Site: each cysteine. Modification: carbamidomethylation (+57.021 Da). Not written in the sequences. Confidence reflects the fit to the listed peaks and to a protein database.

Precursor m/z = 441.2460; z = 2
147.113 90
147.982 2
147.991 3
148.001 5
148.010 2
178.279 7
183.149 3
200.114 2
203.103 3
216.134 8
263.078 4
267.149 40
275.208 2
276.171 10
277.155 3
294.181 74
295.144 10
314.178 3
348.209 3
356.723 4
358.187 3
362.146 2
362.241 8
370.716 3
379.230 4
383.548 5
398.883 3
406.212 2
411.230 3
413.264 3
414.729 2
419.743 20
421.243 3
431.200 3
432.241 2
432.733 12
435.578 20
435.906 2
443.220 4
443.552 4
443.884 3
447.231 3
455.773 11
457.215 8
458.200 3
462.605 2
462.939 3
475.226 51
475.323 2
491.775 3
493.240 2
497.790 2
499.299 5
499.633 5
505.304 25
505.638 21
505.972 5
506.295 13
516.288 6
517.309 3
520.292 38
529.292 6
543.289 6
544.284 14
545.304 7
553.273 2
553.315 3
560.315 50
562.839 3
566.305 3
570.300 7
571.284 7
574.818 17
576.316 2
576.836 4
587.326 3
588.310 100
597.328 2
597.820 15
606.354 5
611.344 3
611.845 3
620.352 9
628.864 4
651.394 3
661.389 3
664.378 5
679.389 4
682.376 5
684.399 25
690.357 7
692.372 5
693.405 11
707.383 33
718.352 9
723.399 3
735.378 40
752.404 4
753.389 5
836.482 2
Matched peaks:
y1: 147.113
y2: 294.181
y6: 682.376
b1: 200.114
b4: 475.226
b5: 588.310
b6: 735.378
y2-H2O: 276.171
y2-NH3: 277.155
b4-H2O: 457.215
b4-NH3: 458.200
b5-H2O: 570.300
b5-NH3: 571.284
b6-NH3: 718.352
a4: 447.231
a5: 560.315
a6: 707.383
p-H2O++: 432.241
p-NH3++: 432.733
Top candidate: [Carbamyl]-RSSTIFK (fairly high)
PTMs: carbamylation on the N-terminus
Theoretical neutral mass: 880.4767 Da
Mass error: +0.9 ppm
Backbone bonds with an ion: 4 of 6
Source protein: Nuclear factor of activated T-cells 5 (NFAT5, O94916)
Neutral mass: 880.477 Da
Stretches of unproven order: S2-T4

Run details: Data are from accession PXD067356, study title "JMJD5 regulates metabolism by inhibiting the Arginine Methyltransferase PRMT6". Organisms in this study: Homo sapiens and Mus musculus. Cleavage enzyme: trypsin. The instrument in this experiment was Orbitrap Fusion Lumos; ions were fragmented by HCD.